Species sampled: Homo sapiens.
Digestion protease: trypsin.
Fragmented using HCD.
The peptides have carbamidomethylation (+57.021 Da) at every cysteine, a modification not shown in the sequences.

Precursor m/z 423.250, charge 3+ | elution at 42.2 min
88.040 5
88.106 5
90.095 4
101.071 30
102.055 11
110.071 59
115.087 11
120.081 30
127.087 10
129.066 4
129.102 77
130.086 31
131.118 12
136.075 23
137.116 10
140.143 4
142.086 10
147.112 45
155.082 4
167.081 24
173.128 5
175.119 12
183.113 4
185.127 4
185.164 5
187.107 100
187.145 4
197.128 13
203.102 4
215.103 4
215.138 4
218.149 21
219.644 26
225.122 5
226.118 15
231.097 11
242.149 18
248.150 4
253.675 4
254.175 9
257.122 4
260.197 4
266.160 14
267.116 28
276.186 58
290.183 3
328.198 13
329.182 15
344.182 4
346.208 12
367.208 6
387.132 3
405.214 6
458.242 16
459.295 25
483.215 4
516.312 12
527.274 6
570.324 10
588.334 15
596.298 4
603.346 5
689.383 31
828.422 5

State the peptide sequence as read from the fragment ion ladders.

The neutral mass of the precursor (m/z 423.250, 3+) is 1266.728 Da.

y ladder as read from the C-terminus, with water plus a proton (19.018) as the base:
y1 147.112: +128.094 = K
y2 218.149: +71.037 = A
y3 346.208: +128.059 = Q
y4 459.295: +113.087 = L/I
y5 588.334: +129.039 = E
y6 689.383: +101.049 = T
MH+ minus the last y ion: 578.35 = a gap of unknown composition

b series read N-terminus first; origin at a proton (1.007):
b2 266.160: +265.153 = a gap that could be H + K
b3 367.208: +101.048 = T

Between the cleavages of b 367.208 and y 689.383, by the precursor mass: 212.15 = a gap that could be L/I + V

From these steps alone: <gap 265.153>T<gap 212.15>TELQAK. Mass does not tell L from I, so L stands for either.

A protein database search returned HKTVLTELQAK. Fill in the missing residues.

265.153 = HK (calculated 265.154)
212.15 = VL (calculated 212.152)
Whole peptide: calculated 1266.730 Da, measured 1266.728.

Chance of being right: 0.99
What each peak is: 101.071 = immonium Q, 102.055 = immonium E, 110.071 = immonium H, 129.102 = y1-H2O, 130.086 = y1-NH3, 147.112 = y1, 218.149 = y2, 248.150 = b2-H2O, 266.160 = b2, 290.183 = b5²⁺, 328.198 = y3-H2O, 329.182 = y3-NH3, 344.182 = LTE internal, 346.208 = y3, 367.208 = b3, 459.295 = y4, 570.324 = y5-H2O, 588.334 = y5, 689.383 = y6